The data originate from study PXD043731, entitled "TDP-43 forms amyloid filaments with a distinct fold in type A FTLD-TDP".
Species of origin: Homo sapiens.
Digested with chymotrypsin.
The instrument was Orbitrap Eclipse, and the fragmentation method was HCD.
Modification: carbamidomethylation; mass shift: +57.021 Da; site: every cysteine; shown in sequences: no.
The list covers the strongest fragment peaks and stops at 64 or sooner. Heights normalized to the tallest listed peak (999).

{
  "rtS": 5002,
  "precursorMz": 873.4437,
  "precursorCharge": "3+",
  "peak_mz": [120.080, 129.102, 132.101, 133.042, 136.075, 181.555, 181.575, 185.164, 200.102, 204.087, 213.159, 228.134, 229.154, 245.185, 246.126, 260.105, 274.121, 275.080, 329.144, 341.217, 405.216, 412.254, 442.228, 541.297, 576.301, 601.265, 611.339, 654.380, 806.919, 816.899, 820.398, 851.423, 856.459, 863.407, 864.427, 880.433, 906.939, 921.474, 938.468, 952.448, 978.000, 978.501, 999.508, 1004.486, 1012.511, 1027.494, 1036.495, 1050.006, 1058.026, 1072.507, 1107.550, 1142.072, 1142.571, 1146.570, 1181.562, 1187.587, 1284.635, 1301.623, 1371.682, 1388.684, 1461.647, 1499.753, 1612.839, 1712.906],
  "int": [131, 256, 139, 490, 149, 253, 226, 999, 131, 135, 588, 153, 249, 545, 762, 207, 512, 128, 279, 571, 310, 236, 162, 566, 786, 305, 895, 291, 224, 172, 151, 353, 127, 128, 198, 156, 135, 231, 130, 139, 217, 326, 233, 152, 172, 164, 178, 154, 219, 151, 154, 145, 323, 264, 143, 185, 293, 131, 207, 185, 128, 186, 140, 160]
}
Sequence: IVQAEIGQKDSDSKLVENCVCLL
ID confidence: 0.99
Other candidates: none found
Mods: only the fixed ones
Elemental formula: C110H188N30O39S2
Error: +0.1 ppm
Backbone bonds with an ion: 15 of 22
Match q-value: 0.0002
Protein match: Catenin delta-1 (CTNND1, O60716)
Organism: Homo sapiens
Measured neutral mass: 2617.309 Da
Order taken from the database: I1-V2, G7-D12, E17-N18
Annotation: {"132.10": "y1", "245.19": "y2", "405.22": "y3", "213.16": "b2", "341.22": "b3", "412.25": "b4", "541.30": "b5", "654.38": "b6", "1284.64": "b12", "1371.68": "b13", "1499.75": "b14", "1612.84": "b15", "806.92": "b15^2", "856.46": "b16^2", "978.00": "b18^2", "1058.03": "b19^2", "1107.55": "b20^2", "1187.59": "b21^2", "576.30": "b11-18^2", "185.16": "a2", "200.10": "internal QA", "228.13": "internal VQ", "246.13": "internal CL-28", "260.11": "internal CV", "274.12": "internal CL", "275.08": "internal NC", "329.14": "internal QAE", "442.23": "internal QAEI", "133.04": "immonium C(cam)", "978.50": "b18^2 13C"}